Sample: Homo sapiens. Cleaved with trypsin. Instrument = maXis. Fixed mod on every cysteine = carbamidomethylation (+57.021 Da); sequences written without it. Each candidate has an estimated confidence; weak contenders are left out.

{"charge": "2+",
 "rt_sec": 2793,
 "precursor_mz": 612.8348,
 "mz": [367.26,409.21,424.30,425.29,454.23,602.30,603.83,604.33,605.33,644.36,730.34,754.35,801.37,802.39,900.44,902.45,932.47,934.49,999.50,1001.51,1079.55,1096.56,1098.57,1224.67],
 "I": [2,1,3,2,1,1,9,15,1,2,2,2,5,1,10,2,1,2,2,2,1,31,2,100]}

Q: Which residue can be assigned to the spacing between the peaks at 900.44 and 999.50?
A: Gap of 99.06 observed, consistent with residue mass 99.07 for valine (V).

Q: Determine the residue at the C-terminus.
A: Lysine, symbol K.

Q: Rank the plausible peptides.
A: KPVVAEFYGSK, probability 99%

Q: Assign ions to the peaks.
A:
* 1096.56 = y10
* 604.33 = p-NH3++
* 900.44 = y8
* 603.83 = p-H2O++
* 801.37 = y7
* 424.30 = b4
* 730.34 = y6
* 999.50 = y9
* 934.49 = b8
* 454.23 = y4
* 1079.55 = y10-NH3

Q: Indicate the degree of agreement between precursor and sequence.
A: Calculated m/z: 612.8348; error: 0.0 ppm.